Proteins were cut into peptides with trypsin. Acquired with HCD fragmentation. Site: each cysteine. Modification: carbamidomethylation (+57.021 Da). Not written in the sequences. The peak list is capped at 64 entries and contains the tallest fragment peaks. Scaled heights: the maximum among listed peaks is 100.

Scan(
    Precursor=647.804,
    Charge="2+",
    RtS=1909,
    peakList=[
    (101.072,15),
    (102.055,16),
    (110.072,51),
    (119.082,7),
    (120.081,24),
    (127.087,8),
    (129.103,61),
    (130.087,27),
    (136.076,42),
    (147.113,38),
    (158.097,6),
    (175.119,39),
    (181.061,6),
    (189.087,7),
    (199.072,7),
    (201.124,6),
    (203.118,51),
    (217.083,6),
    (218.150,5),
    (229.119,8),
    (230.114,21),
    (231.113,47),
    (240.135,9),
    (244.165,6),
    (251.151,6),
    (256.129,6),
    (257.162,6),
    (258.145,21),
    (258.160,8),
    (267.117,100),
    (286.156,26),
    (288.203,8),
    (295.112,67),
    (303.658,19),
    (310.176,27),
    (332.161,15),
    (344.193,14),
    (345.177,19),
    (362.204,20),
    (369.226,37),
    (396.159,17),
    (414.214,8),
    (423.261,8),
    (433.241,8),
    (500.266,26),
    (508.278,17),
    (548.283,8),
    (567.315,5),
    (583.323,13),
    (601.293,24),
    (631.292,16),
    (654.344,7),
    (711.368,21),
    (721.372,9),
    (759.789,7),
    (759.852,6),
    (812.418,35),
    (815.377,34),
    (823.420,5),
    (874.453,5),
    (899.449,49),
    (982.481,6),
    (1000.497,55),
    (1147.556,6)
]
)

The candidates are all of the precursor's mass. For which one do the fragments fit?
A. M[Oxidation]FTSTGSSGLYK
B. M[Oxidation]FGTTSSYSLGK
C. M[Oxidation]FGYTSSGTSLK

The answer is M[Oxidation]FTSTGSSGLYK, option A. Matching the b and y ions to the spectrum gives 12 for A, 6 for B and 4 for C.

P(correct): 99%
Explained peaks:
120.08  imm. F
129.10  y1-H2O
130.09  y1-NH3
136.08  imm. Y
147.11  y1
189.09  internal TS
231.11  b2-CH4SO
240.14  internal SGL-H2O
258.15  internal SGL
267.12  a2
295.11  b2
310.18  y2
332.16  b3-CH4SO
345.18  internal SSGL
396.16  b3
423.26  y3
567.32  y5
654.34  y6
711.37  y7
812.42  y8
899.45  y9
982.48  y10-H2O
1000.50  y10
1147.56  y11